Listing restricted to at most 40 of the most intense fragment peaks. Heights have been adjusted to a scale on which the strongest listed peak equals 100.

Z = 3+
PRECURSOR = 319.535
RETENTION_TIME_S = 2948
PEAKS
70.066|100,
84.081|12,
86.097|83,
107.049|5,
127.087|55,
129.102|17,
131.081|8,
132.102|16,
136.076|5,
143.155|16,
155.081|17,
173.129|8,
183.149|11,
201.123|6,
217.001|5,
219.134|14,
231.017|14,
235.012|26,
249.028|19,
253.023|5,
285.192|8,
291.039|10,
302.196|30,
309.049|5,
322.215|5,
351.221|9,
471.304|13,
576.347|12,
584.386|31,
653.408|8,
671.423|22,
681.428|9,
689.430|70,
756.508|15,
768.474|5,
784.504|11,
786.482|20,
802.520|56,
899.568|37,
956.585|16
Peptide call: GPLSRVKSL [confident, 99%]
PTMs: none
Chemical formula: C42H77N13O12
Share of listed intensity explained: 67%
Bonds covered: 5 of 8
Observed mass: 955.583 Da
Order not fixed by the main ion series: S4-K7
Matched peaks:
ion	m/z
Imm-P	70.07
Imm-K-NH3	84.08
Imm-L/I	86.10
a2	127.09
y1	132.10
b2	155.08
y2-H2O	201.12
y2	219.13
internal SRVK	471.30
y5-H2O	584.39
y6-H2O	671.42
y6	689.43
y7-H2O	784.50
y7	802.52
y8	899.57
parent	956.59

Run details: The sample was prepared from Homo sapiens. Recorded for this sample: extract: MHC class I immunoprecipitated peptides. Take into account that no protease digestion was applied to these peptides. Measurements were performed with orbitrap as the instrument.